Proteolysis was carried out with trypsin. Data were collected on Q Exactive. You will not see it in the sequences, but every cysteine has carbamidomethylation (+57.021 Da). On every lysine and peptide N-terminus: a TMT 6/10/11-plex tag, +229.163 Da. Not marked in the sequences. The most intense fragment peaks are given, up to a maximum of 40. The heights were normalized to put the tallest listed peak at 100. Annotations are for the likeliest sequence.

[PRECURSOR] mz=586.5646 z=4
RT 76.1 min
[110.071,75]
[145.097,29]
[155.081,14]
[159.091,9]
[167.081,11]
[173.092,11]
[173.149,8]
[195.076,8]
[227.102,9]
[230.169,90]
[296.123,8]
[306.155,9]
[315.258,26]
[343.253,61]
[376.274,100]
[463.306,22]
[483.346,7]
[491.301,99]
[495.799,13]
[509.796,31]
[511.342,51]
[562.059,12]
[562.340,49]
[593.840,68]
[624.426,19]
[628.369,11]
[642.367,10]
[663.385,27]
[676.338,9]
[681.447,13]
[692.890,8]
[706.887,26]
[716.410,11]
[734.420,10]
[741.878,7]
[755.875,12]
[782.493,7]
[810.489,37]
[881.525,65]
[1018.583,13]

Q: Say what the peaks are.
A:
- 376.274: y1
- 491.301: y2
- 230.169: intact tag
- 110.071: immonium H
- 593.840: b10-H3PO4 2+
- 881.525: b7
- 343.253: b1
- 511.342: b3
- 562.340: y3
- 810.489: b6
- 509.796: b8 2+
- 145.097: internal-AT-CO
- 663.385: y4
- 706.887: b12-H3PO4 2+
- 315.258: a1
- 624.426: b4
- 155.081: internal-AT-H2O
- 1018.583: b8
- 681.447: b5
- 755.875: b12 2+
- 173.092: internal-AT
- 716.410: y5-H2O
- 642.367: b11-H3PO4 2+
- 734.420: y5
- 227.102: internal-PE
- 782.493: a6
- 483.346: a3

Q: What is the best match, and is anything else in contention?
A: LPALGEAHVS(ph)PEVATADK - 99%

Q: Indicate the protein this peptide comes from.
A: PHD and RING finger domain-containing protein 1 (PHRF1, Q9P1Y6), residues 1220 to 1237.